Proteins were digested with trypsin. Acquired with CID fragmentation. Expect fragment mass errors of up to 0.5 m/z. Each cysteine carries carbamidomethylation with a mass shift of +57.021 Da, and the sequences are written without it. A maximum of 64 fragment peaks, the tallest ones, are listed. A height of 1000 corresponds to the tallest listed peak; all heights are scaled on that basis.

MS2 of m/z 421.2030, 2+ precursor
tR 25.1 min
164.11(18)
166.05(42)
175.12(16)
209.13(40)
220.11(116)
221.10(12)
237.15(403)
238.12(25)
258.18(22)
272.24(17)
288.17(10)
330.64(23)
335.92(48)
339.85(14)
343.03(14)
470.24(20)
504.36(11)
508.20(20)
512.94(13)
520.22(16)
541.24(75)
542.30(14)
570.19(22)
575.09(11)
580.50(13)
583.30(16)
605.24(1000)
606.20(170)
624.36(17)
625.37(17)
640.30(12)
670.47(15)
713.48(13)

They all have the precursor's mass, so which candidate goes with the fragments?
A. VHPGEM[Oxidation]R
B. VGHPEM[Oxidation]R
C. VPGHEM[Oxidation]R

A, that is, VHPGEM[Oxidation]R. The number of matched b and y ions is 5 for A, 3 for B and 2 for C.

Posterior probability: 0.98
Explained peaks: 605.24 (y5), 237.15 (b2), 220.11 (b2-NH3), 209.13 (a2), 606.20 (y5 M+1)